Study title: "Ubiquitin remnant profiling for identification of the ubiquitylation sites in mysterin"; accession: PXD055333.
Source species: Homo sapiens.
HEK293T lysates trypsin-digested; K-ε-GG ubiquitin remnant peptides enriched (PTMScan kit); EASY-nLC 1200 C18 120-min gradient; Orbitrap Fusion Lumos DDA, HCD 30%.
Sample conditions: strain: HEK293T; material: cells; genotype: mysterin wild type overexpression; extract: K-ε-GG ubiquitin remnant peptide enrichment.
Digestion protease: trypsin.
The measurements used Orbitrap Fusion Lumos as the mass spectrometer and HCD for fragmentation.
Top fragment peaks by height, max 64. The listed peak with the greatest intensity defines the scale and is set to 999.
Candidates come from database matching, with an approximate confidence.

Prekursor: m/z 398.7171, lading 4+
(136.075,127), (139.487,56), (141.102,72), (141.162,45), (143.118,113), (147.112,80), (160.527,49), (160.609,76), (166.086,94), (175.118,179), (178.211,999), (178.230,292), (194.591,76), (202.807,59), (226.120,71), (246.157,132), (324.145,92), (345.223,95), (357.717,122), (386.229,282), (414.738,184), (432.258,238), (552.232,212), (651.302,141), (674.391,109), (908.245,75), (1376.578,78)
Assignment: HWGGNVLGPK[+114.0429]SVAR
Estimated confidence: confident, 99%
Molecular formula: C70H110N24O19
Mass error: +0.9 ppm
Backbone bonds with an ion: 10 of 13
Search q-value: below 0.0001
From protein: Large ribosomal subunit protein eL8 (RPL7A, P62424)
Taxon: Homo sapiens
Observed mass: 1590.839 Da
Explained peaks:
386.229 → y6++
432.258 → y4+
552.232 → b5+
414.738 → y7++
175.118 → y1+
651.302 → b6+
246.157 → y2+
674.391 → y5+
345.223 → y3+
324.145 → b2+